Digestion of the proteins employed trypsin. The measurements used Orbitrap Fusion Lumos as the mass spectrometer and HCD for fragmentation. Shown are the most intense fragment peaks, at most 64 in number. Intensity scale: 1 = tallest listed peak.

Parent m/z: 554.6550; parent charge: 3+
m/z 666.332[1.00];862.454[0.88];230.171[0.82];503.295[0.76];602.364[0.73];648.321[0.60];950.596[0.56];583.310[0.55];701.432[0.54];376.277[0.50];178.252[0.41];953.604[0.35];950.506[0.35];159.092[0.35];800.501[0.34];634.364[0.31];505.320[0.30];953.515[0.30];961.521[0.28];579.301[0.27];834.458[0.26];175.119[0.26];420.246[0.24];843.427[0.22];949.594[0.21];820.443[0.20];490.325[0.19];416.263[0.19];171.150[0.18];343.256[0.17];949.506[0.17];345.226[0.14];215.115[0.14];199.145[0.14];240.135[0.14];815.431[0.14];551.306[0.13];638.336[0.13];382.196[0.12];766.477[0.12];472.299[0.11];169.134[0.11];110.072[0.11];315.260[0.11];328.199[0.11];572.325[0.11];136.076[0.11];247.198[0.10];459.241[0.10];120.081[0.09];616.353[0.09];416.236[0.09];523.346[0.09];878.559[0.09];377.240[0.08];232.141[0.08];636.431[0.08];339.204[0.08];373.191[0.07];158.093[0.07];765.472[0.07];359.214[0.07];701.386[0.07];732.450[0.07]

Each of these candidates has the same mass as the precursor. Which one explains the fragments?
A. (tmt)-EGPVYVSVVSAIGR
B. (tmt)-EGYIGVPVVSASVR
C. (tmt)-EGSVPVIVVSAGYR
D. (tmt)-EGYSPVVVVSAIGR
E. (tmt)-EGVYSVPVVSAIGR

Answer: D
Compare the matched b and y ions: 10 for A, 4 for B, 3 for C, 14 for D and 10 for E.

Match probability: 0.99
Assignments: 136.076 imm. Y, 158.093 y1-NH3, 171.150 internal-VV-CO, 175.119 y1, 199.145 internal-VV, 215.115 y2-NH3, 230.171 whole tag, 232.141 y2, 328.199 y3-NH3, 345.226 y3, 359.214 b1, 416.236 b2, 416.263 y4, 503.295 y5, 551.306 a3, 579.301 b3, 602.364 y6, 638.336 a4, 648.321 b4-H2O, 666.332 b4, 701.432 y7, 800.501 y8, 834.458 a6, 862.454 b6, 961.521 b7